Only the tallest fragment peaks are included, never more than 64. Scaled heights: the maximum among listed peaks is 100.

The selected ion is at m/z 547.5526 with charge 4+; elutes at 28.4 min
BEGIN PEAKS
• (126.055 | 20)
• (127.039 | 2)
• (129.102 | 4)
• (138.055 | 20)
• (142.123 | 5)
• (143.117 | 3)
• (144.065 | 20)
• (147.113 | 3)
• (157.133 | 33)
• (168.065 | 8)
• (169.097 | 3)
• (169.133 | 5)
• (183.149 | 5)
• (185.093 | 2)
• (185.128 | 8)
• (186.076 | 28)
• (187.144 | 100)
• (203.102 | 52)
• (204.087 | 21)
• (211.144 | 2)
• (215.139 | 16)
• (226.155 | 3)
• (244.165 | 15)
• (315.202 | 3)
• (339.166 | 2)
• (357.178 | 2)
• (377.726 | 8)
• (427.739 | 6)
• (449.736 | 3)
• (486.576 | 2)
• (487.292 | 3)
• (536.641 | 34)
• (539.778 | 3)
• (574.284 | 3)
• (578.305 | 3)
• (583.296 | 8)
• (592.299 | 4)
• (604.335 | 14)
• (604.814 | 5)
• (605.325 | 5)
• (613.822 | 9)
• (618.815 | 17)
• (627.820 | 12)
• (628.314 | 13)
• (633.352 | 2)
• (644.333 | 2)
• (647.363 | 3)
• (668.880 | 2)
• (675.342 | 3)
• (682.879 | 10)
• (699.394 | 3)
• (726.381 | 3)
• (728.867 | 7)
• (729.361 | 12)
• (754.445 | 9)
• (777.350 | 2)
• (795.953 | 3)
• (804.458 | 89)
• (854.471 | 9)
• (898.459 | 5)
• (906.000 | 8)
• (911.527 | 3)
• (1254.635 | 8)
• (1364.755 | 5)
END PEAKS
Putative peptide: TIPITREEKPAVTAAPK and O-linked sugar of composition HexNAc1Hex1 (+365.132 Da), position not fixed by the fragments
Match probability: 90%
Competing matches: none
Measured neutral mass: 2186.181 Da
Peak labels: y1-H2O = 129.102; HexNAc fragment oxonium = 138.055; HexNAc fragment oxonium = 144.065; y1 = 147.113; HexNAc-2H2O oxonium = 168.065; internal-PA = 169.097; internal-IP-CO = 183.149; HexNAc-H2O oxonium = 186.076; a2 = 187.144; HexNAc oxonium = 204.087; internal-IP = 211.144; b2 = 215.139; y2-H2O = 226.155; y2 = 244.165; y3 = 315.202; y8²⁺ = 377.726; y5 = 487.292; y15³⁺ = 536.641; y13²⁺ = 699.394; internal-PITREE = 726.381; y8 = 754.445; y15-NH3²⁺ = 795.953; y15²⁺ = 804.458; Y0²⁺ = 911.527

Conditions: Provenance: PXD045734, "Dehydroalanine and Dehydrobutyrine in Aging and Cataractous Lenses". Sample source (organism): Homo sapiens. The sample: material: lens fiber cells; extract: urea-insoluble fraction; lens region: cortex. Digested with trypsin. Instrument and fragmentation method: Q Exactive, HCD.